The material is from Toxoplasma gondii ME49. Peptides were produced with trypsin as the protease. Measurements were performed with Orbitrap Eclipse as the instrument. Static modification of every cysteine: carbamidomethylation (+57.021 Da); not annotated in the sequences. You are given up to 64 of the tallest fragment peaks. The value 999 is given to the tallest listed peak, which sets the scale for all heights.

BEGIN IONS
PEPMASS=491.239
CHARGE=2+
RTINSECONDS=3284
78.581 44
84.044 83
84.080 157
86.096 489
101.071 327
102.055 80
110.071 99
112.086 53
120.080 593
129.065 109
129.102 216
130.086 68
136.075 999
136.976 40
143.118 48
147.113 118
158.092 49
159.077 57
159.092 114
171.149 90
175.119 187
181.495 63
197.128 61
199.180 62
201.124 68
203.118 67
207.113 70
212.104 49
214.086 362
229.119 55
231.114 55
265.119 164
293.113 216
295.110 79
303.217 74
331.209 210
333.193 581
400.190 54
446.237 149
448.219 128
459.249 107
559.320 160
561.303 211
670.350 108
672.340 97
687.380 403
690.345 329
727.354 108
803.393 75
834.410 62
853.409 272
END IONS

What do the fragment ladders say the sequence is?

A neutral mass of 980.463 Da follows from the precursor at m/z 491.239 with charge 2+.

y series, C-terminal residue first, counted from water plus a proton (19.018):
y1 147.113: +128.095 = K
y2 333.193: +186.080 = W
y3 448.219: +115.026 = D
y4 561.303: +113.084 = L/I
y5 690.345: +129.042 = E
y6 853.409: +163.064 = Y
What is left from the last y ion to MH+: 128.06 = tentatively Q, or A + G, order unknown

What the steps support is (128.06 Da)YELDWK; they leave the rest open. I and L are not distinguished.

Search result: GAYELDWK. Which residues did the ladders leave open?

128.06 = GA (calculated 128.059)
Its calculated mass is 980.460 Da, and the precursor gives 980.463.

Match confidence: firm
Ion assignments:
147.113: y1
333.193: y2
448.219: y3
561.303: y4
690.345: y5
853.409: y6
129.065: b2
129.102: y1-H2O
130.086: y1-NH3
672.340: y5-H2O
101.071: a2
201.124: int. LD-CO
229.119: int. LD
265.119: int. YE-CO
293.113: int. YE
84.044: E-H2O immonium
84.080: K-NH3 immonium
86.096: L/I immonium
102.055: E immonium
136.075: Y immonium
159.092: W immonium
Probable second peptide in the scan: FM(ox)QLDVGR (2+, m/z 491.25): y1 175.119, b2 295.110, y3 331.209, y4 446.237, y5 559.320, y6 687.380, y7 834.410